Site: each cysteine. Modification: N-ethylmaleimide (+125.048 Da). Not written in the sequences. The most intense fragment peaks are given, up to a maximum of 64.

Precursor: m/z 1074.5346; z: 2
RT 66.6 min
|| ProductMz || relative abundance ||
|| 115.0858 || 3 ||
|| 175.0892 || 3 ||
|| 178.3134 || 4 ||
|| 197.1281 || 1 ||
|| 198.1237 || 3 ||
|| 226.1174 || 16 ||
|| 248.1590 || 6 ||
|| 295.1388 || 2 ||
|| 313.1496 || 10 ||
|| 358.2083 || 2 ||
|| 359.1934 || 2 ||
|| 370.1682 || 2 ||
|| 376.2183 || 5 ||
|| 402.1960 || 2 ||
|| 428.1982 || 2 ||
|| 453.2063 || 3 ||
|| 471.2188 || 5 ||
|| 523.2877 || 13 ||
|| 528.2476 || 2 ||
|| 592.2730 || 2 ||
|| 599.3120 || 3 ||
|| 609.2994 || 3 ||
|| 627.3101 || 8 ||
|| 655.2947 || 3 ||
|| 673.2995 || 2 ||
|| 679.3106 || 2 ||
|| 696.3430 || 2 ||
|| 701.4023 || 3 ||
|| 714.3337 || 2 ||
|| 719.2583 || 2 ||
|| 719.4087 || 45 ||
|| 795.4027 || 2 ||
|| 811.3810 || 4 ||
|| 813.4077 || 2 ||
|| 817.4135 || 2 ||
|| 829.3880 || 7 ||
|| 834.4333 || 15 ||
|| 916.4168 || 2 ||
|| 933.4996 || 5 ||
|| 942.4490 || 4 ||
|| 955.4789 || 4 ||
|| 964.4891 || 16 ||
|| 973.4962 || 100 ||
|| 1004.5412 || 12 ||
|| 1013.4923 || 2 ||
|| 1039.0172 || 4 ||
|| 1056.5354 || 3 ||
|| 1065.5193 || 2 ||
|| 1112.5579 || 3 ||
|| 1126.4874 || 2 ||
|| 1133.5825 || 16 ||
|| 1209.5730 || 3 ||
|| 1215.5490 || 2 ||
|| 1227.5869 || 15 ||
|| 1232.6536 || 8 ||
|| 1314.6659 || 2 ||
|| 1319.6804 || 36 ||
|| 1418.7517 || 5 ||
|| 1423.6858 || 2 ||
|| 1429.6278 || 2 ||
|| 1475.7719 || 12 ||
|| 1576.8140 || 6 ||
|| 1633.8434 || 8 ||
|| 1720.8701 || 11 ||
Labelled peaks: a2 = 175.09; internal PV = 197.13; internal PQ-CO = 198.12; internal PQ = 226.12; y2 = 248.16; internal PQS-H2O = 295.14; internal PQS = 313.15; y3-H2O = 358.21; y3-NH3 = 359.19; y3 = 376.22; b4 = 428.20; internal PQSGT = 471.22; y4 = 523.29; b7 = 673.30; y6-H2O = 701.40; y6 = 719.41; b9-H2O = 811.38; b9 = 829.39; y7 = 834.43; b10 = 916.42; y8 = 933.50; y19-H2O^2 = 964.49; y19^2 = 973.50; y9 = 1004.54; y20^2 = 1039.02; precursor-H2O^2 = 1065.52; y10 = 1133.58; y11 = 1232.65; y12 = 1319.68; y13 = 1418.75; y14 = 1475.77; y15 = 1576.81; y16 = 1633.84; y17 = 1720.87
ID: AMPQSGTGVSVEAVDPVFQTK (confident)
Modified residues: none
Formula: C93H150N24O32S
Monoisotopic mass: 2147.0569 Da
Share of listed intensity explained: 81%
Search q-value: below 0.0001
Measured neutral mass: 2147.055 Da
Cleavage: one end was not made by the enzyme

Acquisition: The study covers Yarrowia lipolytica and Rhodotorula toruloides. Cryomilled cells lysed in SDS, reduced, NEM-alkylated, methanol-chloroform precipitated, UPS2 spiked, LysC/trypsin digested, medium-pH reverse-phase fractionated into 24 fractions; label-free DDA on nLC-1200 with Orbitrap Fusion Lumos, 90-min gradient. Conditions of this sample: strain: IFO0880; material: cells; method: label-free data-dependent acquisition, Orbitrap Fusion Lumos. The protein sample was treated with trypsin for digestion. Method used for fragmentation: HCD.